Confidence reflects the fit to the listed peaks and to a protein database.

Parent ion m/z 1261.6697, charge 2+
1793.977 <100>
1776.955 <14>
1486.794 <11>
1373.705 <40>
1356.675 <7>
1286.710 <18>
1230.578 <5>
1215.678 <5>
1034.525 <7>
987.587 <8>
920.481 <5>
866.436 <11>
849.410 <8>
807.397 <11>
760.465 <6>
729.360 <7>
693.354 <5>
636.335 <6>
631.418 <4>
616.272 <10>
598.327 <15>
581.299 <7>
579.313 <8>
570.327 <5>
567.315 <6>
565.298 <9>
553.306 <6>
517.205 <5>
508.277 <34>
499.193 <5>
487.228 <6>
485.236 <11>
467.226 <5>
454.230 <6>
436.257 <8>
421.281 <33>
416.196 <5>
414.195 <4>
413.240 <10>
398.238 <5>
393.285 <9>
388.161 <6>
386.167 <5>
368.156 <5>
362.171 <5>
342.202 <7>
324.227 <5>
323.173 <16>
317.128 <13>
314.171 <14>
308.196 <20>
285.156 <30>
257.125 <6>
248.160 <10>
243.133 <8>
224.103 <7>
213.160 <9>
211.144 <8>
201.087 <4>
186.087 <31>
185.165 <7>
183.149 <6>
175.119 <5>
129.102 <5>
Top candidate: GQVIEAMPPILPLENINNAPYTK
Estimated confidence: near certain, 99%
Modified residues: none
Chemical formula: C114H184N28O34S
Mass error: -0.1 ppm
Bond coverage: 13 of 22
Observed mass: 2521.325 Da
Order taken from the database: G1-Q2, E5-M7, P8-I10, P12-E14, P20-Y21, T22-K23
Fragment assignments:
* 248.160 = y2
* 508.277 = y4
* 579.313 = y5
* 693.354 = y6
* 807.397 = y7
* 920.481 = y8
* 1034.525 = y9
* 1373.705 = y12
* 1486.794 = y13
* 1793.977 = y16
* 186.087 = b2
* 285.156 = b3
* 398.238 = b4
* 729.360 = b7
* 129.102 = y1-H2O
* 1356.675 = y12-NH3
* 1776.955 = y16-NH3
* 183.149 = int(PI-CO)
* 185.165 = int(VI-CO)
* 201.087 = int(EA)
* 211.144 = int(PI)
* 213.160 = int(VI)
* 243.133 = int(IE)
* 308.196 = int(PPI)
* 314.171 = int(IEA)
* 324.227 = int(PIL)
* 342.202 = int(VIE)
* 362.171 = int(PYT)
* 413.240 = int(VIEA)
* 421.281 = int(PPIL)
* 454.230 = int(PLEN)
* 567.315 = int(PLENI)
* 631.418 = int(PPILPL)

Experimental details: Organisms in this study: Spodoptera frugiperda and Trichoplusia ni. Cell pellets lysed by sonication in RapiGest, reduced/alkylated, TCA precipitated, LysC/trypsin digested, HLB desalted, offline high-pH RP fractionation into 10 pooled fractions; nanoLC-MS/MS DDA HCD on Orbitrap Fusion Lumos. Sample details: strain: Sf21; material: cells; extract: tryptic peptides, high pH reversed-phase prefractionated; method: MaxQuant Andromeda peak list, HCD FTMS. Digestion enzyme: trypsin. Peaks come from MaxQuant's processed lists, in which most multiply charged fragments are given as 1+.